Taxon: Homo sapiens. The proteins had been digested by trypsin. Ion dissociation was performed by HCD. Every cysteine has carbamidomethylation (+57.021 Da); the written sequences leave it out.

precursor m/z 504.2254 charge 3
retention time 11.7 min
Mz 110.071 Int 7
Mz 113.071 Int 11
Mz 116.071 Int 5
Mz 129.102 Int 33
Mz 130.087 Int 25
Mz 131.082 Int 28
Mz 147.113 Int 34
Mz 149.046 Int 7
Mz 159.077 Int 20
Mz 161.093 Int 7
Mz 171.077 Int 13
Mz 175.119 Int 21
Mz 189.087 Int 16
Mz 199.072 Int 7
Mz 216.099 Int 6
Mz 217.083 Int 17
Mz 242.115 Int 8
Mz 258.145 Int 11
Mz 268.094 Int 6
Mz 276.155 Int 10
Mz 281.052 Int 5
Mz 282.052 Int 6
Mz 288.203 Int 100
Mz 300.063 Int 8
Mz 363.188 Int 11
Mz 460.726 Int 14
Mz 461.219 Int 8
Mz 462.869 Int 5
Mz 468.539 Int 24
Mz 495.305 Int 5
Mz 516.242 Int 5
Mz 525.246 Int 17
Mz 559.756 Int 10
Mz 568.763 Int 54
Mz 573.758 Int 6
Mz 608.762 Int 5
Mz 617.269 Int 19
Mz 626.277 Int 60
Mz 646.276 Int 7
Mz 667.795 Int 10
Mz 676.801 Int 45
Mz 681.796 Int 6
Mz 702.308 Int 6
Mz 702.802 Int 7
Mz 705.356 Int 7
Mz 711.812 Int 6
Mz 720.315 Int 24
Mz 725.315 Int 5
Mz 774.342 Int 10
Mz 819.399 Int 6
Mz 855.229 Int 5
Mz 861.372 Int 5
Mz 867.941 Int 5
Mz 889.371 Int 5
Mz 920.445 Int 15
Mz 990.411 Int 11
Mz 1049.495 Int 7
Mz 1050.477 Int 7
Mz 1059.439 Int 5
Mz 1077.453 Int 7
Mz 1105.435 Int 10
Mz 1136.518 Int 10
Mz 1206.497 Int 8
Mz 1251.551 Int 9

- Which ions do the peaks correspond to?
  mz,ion
147.113,y1
276.155,y2
363.188,y3
705.356,y6
819.399,y7
920.445,y8
460.726,y8^2+
1049.495,y9
525.246,y9^2+
1136.518,y10
568.763,y10^2+
1251.551,y11
626.277,y11^2+
676.801,y12^2+
720.315,y13^2+
159.077,b2
129.102,y1-H2O
130.087,y1-NH3
258.145,y2-H2O
516.242,y9-H2O^2+
559.756,y10-H2O^2+
617.269,y11-H2O^2+
667.795,y12-H2O^2+
242.115,b3-H2O
131.082,a2
161.093,ST-CO internal
171.077,ST-H2O internal
189.087,ST internal
199.072,TN(+0.98)-H2O internal
216.099,TN internal
217.083,TN(+0.98) internal

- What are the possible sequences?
  ASTN(+0.98)SETNRGESEK 99%

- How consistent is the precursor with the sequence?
  Calculated m/z: 504.2254; error: 0.0 ppm.

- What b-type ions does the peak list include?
  b2.

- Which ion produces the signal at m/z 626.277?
  Peak m/z 626.277 -> y11^2+: the last 11 residues (NSETNRGESEK), charge 2+.

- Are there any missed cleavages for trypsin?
  1 in total, after R9.